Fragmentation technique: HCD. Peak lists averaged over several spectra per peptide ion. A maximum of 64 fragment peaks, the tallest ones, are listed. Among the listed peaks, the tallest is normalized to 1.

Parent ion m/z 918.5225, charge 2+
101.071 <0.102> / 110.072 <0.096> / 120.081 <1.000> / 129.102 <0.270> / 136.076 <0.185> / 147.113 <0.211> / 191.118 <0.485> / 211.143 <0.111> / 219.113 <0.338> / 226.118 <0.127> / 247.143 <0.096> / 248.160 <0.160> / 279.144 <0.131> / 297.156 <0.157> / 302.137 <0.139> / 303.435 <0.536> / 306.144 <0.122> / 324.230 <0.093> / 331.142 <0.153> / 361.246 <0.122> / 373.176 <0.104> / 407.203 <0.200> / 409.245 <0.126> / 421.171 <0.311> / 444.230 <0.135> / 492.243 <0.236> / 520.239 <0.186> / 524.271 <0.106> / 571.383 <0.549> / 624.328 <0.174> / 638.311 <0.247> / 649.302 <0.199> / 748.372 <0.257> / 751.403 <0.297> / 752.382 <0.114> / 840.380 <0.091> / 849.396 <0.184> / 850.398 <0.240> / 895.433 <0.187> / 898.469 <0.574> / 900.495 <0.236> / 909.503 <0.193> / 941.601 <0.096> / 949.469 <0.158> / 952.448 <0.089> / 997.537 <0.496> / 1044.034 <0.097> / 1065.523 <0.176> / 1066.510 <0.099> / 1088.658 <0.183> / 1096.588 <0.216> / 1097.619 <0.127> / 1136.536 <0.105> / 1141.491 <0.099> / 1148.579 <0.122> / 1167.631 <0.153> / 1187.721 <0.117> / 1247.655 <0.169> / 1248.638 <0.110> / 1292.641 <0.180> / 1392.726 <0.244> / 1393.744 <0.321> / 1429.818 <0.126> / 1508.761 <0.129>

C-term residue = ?
Lysine (K).

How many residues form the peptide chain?
The peptide has 16 residues.

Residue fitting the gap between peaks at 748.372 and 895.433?
The interval measures 147.061 and matches phenylalanine (F), residue mass 147.068.

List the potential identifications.
[Formyl]-LHQNQVFGLTVPLITK
Confidence in the match: 0.99
Next best: none in contention

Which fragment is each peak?
101.071: Imm-Q
110.072: Imm-H
120.081: Imm-F
129.102: y(1)-H2O
147.113: y(1)
248.160: y(2)
279.144: b(2)
324.230: PLI internal
361.246: y(3)
407.203: b(3)
524.271: b(9)-H2O++
571.383: y(5)
624.328: b(11)-H2O++
649.302: b(5)
748.372: b(6)
895.433: b(7)
909.503: p-H2O++
941.601: y(9)
952.448: b(8)
1065.523: b(9)
1066.510: b(9) iso1
1088.658: y(10)
1148.579: b(10)-H2O
1187.721: y(11)
1247.655: b(11)-H2O
1248.638: b(11)-NH3
1429.818: y(13)

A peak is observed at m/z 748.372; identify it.
Ion: b(6). m/z: 748.372. Corresponds to the first 6 residues (LHQNQV), charge 1+.

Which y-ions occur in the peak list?
y1, y2, y3, y5, y9, y10, y11 and y13.

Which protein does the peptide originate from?
Tyrosine--tRNA ligase (tyrS, P0AGJ9), residues 215 to 230.